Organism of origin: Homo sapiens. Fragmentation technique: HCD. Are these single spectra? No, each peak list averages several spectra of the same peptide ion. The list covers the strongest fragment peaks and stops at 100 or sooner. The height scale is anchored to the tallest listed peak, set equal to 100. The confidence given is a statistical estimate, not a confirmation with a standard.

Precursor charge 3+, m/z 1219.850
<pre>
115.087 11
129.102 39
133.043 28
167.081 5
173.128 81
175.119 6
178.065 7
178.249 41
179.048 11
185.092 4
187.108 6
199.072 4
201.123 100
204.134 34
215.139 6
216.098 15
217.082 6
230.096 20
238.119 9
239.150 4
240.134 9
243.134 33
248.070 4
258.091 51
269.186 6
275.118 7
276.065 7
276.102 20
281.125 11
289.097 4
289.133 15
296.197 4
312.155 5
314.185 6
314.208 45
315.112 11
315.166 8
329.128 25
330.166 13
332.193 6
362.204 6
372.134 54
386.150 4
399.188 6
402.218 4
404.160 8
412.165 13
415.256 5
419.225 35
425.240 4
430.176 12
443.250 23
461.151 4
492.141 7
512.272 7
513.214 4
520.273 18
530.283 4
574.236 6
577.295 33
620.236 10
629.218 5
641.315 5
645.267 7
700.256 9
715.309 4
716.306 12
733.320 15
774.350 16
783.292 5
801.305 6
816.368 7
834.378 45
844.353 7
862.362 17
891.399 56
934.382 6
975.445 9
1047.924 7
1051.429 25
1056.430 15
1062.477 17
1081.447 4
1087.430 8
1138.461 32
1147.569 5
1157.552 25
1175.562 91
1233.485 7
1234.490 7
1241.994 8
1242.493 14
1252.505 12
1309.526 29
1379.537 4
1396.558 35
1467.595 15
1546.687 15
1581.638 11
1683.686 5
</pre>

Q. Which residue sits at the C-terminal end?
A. The residue is glycine (G).

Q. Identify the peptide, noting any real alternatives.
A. SLLESEDC[Carbamidomethyl]KLPC[Carbamidomethyl]NPC[Carbamidomethyl]ATTNASGNSC[Carbamidomethyl]GPC[Carbamidomethyl]GTSQKG [high, 99%]

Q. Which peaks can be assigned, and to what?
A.
- b2, 201.12
- b10, 1175.56
- a2, 173.13
- y9, 891.40
- internal-PC[Carbamidomethyl]N, 372.13
- internal-PC[Carbamidomethyl], 258.09
- y8, 834.38
- b3, 314.21
- y14, 1396.56
- y4, 419.23
- y2, 204.13
- y6, 577.30
- internal-LE, 243.13
- y11, 1138.46
- y13, 1309.53
- immonium C(cam), 133.04
- y10, 1051.43
- internal-PC[Carbamidomethyl]A, 329.13
- b10-H2O, 1157.55
- b4, 443.25
- internal-PC[Carbamidomethyl]-CO, 230.10
- y5, 520.27
- b9, 1062.48
- b7, 774.35
- y15, 1467.60
- b13, 1546.69
- internal-C[Carbamidomethyl]K, 289.13
- internal-TN, 216.10
- y21^2, 1056.43
- y24^2+i, 1242.49
- internal-LES, 330.17
- internal-PC[Carbamidomethyl]AT, 430.18
- y12, 1252.51
- y16, 1581.64
- internal-C[Carbamidomethyl]GP, 315.11
- internal-PC[Carbamidomethyl]NPC[Carbamidomethyl]A, 700.26
- y3-NH3, 315.17
- y24^2, 1241.99
- internal-DC[Carbamidomethyl]K, 404.16
- y21-NH3^2, 1047.92
- internal-PC[Carbamidomethyl]ATTN, 645.27
- y12-H2O, 1234.49
- b5-H2O, 512.27
- internal-DC[Carbamidomethyl], 276.07
- y8-H2O, 816.37
- internal-SEDC[Carbamidomethyl], 492.14
- y24-NH3^2, 1233.49
- y2-NH3, 187.11
- y3, 332.19
- internal-ES, 217.08
- internal-LE-CO, 215.14
- y3-H2O, 314.19
- b8, 934.38
- internal-LES-H2O, 312.16
- a10, 1147.57
- internal-PC[Carbamidomethyl]NPC[Carbamidomethyl], 629.22
- a4, 415.26
- b6-H2O, 641.32
- internal-SC[Carbamidomethyl], 248.07
- internal-ESED, 461.15
- b5, 530.28
- internal-C[Carbamidomethyl]KL, 402.22
- internal-ES-H2O, 199.07
- b3-H2O, 296.20
- y14-NH3, 1379.54
- b4-H2O, 425.24

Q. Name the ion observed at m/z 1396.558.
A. Ion: y14. m/z: 1396.558. Corresponds to the last 14 residues (SGNSCGPCGTSQKG), charge 1+.

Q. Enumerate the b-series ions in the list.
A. b2, b3, b4, b5, b7, b8, b9, b10 and b13.